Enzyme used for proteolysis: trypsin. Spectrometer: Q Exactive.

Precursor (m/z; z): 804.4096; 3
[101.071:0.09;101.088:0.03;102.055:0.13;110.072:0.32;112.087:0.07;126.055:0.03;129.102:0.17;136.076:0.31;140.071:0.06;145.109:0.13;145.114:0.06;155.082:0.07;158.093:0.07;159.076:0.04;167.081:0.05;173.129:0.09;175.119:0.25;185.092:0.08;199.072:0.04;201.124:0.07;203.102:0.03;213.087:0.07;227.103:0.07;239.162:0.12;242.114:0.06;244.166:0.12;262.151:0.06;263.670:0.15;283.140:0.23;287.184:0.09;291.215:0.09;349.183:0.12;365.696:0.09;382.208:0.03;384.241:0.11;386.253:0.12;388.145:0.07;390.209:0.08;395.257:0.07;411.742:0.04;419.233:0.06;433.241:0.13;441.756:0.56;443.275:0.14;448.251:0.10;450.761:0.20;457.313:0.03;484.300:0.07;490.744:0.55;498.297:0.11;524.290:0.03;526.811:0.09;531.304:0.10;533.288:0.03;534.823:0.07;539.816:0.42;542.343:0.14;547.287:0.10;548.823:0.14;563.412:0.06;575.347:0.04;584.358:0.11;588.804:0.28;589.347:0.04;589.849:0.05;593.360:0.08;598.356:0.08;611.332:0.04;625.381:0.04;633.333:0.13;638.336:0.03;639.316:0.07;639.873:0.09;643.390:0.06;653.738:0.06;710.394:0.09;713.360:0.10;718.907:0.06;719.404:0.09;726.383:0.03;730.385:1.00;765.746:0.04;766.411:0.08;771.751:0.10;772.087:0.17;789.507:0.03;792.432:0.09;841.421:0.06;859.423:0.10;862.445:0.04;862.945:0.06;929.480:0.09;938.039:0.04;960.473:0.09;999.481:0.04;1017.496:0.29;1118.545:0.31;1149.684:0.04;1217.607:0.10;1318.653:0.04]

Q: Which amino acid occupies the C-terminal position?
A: That is arginine (R).

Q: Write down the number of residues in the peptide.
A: The peptide is 20 residues long.

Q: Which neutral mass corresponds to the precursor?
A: The value is 2410.207 Da, the product of (m/z − 1.00728) and 3.

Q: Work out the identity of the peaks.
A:
175.119: y(1) +R
262.151: y(2) +S
349.183: y(3) +S
448.251: y(4) +V
633.333: y(6) +GQ
730.385: y(7) +P
365.696: y(7)++
859.423: y(8) +E
960.473: y(9) +T
1017.496: y(10) +G
1118.545: y(11) +T
1217.607: y(12) +V
1318.653: y(13) +T
457.313: b(2) +(itraq4)-RR
490.744: b(6)++
547.287: b(7)++ +L
726.383: b(11)++
841.421: b(13)++ +TE
158.093: y(1)-NH3
713.360: y(7)-NH3
999.481: y(10)-H2O
263.670: b(3)-H3PO4++
384.241: b(5)-H3PO4++
441.756: b(6)-H3PO4++
498.297: b(7)-H3PO4++
548.823: b(8)-H3PO4++
588.804: b(8)-H2O++
598.356: b(9)-H3PO4++
638.336: b(9)-H2O++
792.432: b(13)-H3PO4++
771.751: parent-H3PO4+++
155.082: internal PG
159.076: internal TG
173.129: internal TV-CO
201.124: internal TV
227.103: internal EP
283.140: internal PGQ
382.208: internal PGQV
101.071: immonium Q
102.055: immonium E
112.087: immonium R-NH3
145.109: tag ion
772.087: parent-H3PO4+++ M+1

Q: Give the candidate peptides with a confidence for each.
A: (itraq4)-RRS(ph)IQDLTVTGTEPGQVSSR
Chance of being right: 99%
Not ruled out: none

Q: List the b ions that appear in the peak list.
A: b2, b6, b7, b11 and b13.